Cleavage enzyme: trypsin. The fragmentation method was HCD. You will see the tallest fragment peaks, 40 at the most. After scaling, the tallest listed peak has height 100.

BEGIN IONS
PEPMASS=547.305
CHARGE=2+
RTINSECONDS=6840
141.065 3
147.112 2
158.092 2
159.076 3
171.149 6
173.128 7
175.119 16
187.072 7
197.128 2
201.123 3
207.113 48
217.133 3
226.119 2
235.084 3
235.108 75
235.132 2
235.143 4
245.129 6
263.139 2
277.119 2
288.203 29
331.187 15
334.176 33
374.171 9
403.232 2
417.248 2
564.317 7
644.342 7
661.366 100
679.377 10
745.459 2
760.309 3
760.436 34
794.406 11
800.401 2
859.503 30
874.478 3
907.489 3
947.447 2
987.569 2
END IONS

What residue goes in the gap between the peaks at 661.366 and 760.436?
Here the gap is 99.070, a match for valine (V) with its residue mass of 99.068.

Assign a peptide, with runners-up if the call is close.
AYVVPFELR, probability 0.99

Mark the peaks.
175.119 y1 +R; 288.203 y2 +L; 417.248 y3 +E; 564.317 y4 +F; 661.366 y5 +P; 331.187 y5++; 760.436 y6 +V; 859.503 y7 +V; 235.108 b2 +AY; 334.176 b3 +V; 158.092 y1-NH3; 644.342 y5-NH3; 207.113 a2; 197.128 internal VP; 217.133 internal PF-CO; 235.143 internal YV-CO; 245.129 internal PF; 263.139 internal YV; 277.119 internal FE; 374.171 internal PFE
Likely co-fragmented peptide: GELDYLDLR, charge 2, m/z 547.28; its peaks: 187.072 b2; 403.232 y3; 679.377 y5; 794.406 y6; 907.489 y7